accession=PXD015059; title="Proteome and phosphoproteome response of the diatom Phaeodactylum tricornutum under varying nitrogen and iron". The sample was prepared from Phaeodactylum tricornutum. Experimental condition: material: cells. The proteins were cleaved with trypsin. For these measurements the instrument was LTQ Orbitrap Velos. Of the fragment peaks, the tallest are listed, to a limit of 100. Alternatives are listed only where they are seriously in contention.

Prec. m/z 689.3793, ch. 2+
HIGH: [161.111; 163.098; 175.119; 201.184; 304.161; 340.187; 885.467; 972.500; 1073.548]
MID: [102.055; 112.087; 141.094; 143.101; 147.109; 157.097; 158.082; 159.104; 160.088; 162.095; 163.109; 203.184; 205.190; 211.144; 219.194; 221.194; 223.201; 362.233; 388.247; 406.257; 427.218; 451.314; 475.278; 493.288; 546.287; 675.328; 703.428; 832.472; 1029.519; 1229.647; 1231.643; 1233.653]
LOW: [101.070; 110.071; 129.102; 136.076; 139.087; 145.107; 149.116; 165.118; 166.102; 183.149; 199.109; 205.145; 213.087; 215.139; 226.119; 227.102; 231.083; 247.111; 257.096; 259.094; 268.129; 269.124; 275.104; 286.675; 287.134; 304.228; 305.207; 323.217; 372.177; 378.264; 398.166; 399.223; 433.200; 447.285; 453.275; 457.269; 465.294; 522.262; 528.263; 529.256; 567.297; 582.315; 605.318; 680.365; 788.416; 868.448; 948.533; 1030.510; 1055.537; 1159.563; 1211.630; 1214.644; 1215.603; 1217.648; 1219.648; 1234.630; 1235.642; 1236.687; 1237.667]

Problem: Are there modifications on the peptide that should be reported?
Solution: Affirmative: an iTRAQ 8-plex tag on the N-terminus.

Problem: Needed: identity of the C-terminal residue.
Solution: R = arginine.

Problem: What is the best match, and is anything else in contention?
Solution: [iTRAQ8plex]-TSPLEIEER
Est. probability: 99%
Next best: none close

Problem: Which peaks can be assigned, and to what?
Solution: 102.055 immonium E, 112.087 immonium R-17, 175.119 y1, 287.134 y2-17, 304.161 y2, 340.187 internal-PLE, 372.177 internal-EIE, 378.264 a1, 406.257 b1, 427.218 internal-SPLE, 433.200 y3, 465.294 a2, 475.278 b2-18, 493.288 b2, 529.256 y4-17, 546.287 y4, 582.315 internal-PLEIE, 675.328 y5, 680.365 precursor-18(2+), 703.428 b4, 788.416 y6, 832.472 b5, 868.448 y7-17, 885.467 y7, 972.500 y8

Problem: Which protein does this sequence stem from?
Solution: Maltose/galactoside acetyltransferase domain-containing protein (PTTT1_LOCUS39957, A0A8J9T2P7), residues 42 to 50.

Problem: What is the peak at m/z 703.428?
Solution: Ion: b4. m/z: 703.428. Corresponds to the first 4 residues (TSPL), charge 1+.